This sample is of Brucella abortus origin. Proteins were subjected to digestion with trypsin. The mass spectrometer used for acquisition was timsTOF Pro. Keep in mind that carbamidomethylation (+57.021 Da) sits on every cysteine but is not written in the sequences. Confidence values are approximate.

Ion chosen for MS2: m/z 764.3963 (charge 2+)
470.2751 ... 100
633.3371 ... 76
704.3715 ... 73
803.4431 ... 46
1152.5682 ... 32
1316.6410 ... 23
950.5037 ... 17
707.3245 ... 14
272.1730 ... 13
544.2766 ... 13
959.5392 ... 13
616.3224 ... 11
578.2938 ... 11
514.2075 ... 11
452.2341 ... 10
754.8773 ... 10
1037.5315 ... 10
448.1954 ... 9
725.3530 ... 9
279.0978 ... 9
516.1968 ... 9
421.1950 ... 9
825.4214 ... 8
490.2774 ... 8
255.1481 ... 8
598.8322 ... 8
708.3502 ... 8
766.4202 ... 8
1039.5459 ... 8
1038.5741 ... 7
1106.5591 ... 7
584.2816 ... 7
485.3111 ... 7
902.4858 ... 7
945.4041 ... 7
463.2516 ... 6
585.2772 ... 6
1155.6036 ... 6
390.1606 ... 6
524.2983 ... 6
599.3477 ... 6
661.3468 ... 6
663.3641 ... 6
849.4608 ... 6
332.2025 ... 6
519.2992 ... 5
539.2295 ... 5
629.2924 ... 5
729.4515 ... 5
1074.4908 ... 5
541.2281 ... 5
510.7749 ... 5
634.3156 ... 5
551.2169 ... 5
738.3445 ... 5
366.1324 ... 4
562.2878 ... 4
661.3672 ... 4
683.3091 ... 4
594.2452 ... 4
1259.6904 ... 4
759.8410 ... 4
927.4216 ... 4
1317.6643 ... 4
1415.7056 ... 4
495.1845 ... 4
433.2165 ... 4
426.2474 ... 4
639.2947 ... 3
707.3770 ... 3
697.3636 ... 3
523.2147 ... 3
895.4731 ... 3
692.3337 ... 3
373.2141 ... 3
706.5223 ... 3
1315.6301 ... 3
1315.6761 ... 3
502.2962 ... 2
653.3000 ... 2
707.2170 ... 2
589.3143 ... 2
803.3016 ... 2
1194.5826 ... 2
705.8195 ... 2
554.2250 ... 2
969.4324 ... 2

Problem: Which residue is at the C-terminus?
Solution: That is arginine (R).

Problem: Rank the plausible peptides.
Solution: LVYDSFVAYPTPR
Reliability: confident, 99%

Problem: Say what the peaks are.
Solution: y(4) = 470.2751, y(5) = 633.3371, y(6) = 704.3715, y(7) = 803.4431, y(10) = 1152.5682, y(8) = 950.5037, y(2) = 272.1730, y(9) = 1037.5315, b(6) = 725.3530, internal-YD = 279.0978, y(2)-NH3 = 255.1481, internal-YDS = 366.1324, b(8) = 895.4731, y(3) = 373.2141, y(11) = 1315.6301

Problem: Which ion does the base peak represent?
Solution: m/z: 470.2751 | Ion: y(4) | Description: the last 4 residues (PTPR), charge 1+